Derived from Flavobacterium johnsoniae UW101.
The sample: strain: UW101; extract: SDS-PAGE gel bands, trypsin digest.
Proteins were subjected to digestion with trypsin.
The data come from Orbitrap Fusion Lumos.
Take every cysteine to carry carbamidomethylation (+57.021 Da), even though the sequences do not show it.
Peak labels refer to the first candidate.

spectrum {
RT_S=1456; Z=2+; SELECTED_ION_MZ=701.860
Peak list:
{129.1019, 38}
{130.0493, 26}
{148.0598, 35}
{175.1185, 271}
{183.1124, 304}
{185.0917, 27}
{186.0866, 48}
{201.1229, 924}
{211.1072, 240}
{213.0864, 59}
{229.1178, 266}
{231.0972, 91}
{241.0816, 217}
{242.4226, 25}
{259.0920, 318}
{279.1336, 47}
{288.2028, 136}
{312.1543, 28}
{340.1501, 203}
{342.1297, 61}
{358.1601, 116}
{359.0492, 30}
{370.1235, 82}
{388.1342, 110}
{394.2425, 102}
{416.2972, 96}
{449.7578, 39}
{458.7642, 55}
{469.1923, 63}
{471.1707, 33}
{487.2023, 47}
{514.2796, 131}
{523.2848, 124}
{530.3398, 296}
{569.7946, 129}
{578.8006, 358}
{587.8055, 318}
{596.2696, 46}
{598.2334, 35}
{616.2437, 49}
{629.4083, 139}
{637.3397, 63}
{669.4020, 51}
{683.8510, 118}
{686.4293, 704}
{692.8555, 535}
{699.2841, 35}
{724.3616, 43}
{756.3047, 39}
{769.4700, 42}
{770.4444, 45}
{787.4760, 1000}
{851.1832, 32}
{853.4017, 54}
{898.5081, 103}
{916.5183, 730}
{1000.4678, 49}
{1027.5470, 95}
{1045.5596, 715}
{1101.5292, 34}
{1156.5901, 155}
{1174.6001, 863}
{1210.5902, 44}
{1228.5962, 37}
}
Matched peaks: 175.1185 y1 +R, 288.2028 y2 +L, 416.2972 y3 +K, 530.3398 y4 +N, 629.4083 y5 +V, 686.4293 y6 +G, 787.4760 y7 +T, 394.2425 y7 2+, 916.5183 y8 +E, 458.7642 y8 2+, 1045.5596 y9 +E, 523.2848 y9 2+, 1174.6001 y10 +E, 587.8055 y10 2+, 637.3397 y11 2+ +V, 229.1178 b2 +EV, 358.1601 b3 +E, 487.2023 b4 +E, 616.2437 b5 +E, 1228.5962 b11, 669.4020 y6-NH3, 769.4700 y7-H2O, 770.4444 y7-NH3, 898.5081 y8-H2O, 449.7578 y8-H2O 2+, 1027.5470 y9-H2O, 514.2796 y9-H2O 2+, 1156.5901 y10-H2O, 578.8006 y10-H2O 2+, 211.1072 b2-H2O, 340.1501 b3-H2O, 469.1923 b4-H2O, 598.2334 b5-H2O, 699.2841 b6-H2O, 756.3047 b7-H2O, 1210.5902 b11-H2O, 201.1229 a2, 692.8555 parent-H2O 2+, 213.0864 internal-ET-H2O, 231.0972 internal-ET, 241.0816 internal-EE-H2O, 259.0920 internal-EE, 370.1235 internal-EEE-H2O, 388.1342 internal-EEE
Proposed peptide: EVEEETGVNKLR (very strong)
Chemical formula: C58H99N17O23; Bond coverage: 11 of 11; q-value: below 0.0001; Source protein: NUDIX hydrolase (Fjoh_2605, A5FGN9); Location: 112-123; Residues the ladder does not order: none